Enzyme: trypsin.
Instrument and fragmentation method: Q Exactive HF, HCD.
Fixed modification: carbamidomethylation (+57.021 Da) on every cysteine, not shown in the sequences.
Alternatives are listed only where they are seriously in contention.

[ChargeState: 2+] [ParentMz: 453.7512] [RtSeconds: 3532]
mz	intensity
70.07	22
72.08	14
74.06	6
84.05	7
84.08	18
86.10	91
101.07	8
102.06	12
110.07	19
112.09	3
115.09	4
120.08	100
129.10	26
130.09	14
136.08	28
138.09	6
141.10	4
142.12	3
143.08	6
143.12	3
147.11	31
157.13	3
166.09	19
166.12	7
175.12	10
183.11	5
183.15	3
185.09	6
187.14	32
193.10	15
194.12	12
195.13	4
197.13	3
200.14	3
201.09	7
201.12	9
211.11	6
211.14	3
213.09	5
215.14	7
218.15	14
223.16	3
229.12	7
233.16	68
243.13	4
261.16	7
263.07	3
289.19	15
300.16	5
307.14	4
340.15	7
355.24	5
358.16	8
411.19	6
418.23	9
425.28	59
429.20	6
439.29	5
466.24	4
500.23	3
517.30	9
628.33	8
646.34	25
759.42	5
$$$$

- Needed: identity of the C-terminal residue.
  K, that is, lysine.

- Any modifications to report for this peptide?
  None.

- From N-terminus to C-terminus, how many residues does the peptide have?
  Residue count: 8.

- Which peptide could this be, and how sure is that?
  FIEVEAAK
Assignment confidence: 99%

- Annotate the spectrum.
  imm(V) (72.08) | imm(E-18) (84.05) | imm(K-17) (84.08) | imm(L/I) (86.10) | imm(E) (102.06) | internal AA-28 (115.09) | imm(F) (120.08) | y1-18 (129.10) | y1-17 (130.09) | internal AA (143.08) | y1 (147.11) | y2-18 (200.14) | internal EA (201.09) | y2-17 (201.12) | internal EV-18 (211.11) | internal IE-28 (215.14) | y2 (218.15) | internal EV (229.12) | a2 (233.16) | internal IE (243.13) | b2 (261.16) | y3 (289.19) | internal VEA (300.16) | internal EVE-18 (340.15) | internal EVE (358.16) | y4 (418.23) | internal EVEA (429.20) | y5 (517.30) | y6-18 (628.33) | y6 (646.34) | y7 (759.42)

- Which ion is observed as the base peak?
  m/z 120.08, ion imm(F), the immonium ion of phenylalanine.

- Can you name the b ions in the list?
  b2.

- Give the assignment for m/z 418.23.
  The peak at m/z 418.23 is the ion y4, which here means the last 4 residues (EAAK), charge 1+.

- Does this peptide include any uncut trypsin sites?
  No.